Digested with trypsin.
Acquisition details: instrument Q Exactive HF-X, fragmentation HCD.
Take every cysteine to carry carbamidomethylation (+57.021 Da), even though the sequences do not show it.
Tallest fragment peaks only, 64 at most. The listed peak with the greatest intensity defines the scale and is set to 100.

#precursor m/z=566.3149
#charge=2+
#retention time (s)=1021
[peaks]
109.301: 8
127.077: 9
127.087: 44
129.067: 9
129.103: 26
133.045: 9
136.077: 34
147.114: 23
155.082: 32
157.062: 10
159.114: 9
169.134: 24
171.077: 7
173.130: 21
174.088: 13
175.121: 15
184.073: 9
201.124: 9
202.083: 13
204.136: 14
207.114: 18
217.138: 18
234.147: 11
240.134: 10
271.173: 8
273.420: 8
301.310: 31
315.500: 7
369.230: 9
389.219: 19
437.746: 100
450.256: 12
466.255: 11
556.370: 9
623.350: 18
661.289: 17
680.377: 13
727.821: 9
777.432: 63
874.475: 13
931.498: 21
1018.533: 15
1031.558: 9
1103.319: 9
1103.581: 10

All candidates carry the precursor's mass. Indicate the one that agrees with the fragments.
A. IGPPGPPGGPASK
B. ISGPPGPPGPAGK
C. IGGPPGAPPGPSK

B fits best. Number of matched b and y ions: 3 for A, 12 for B and 3 for C.

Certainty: 99%
Labelled peaks:
y10²⁺	437.746
y9	777.432
GP-CO internal	127.087
GP internal	155.082
y1-H2O	129.103
y1	147.114
y11	931.498
a2	173.130
y9²⁺	389.219
y7	623.350
y12	1018.533
y2	204.136
y10	874.475
y8	680.377
y11²⁺	466.255
b3-H2O	240.134
b2	201.124
AG internal	129.067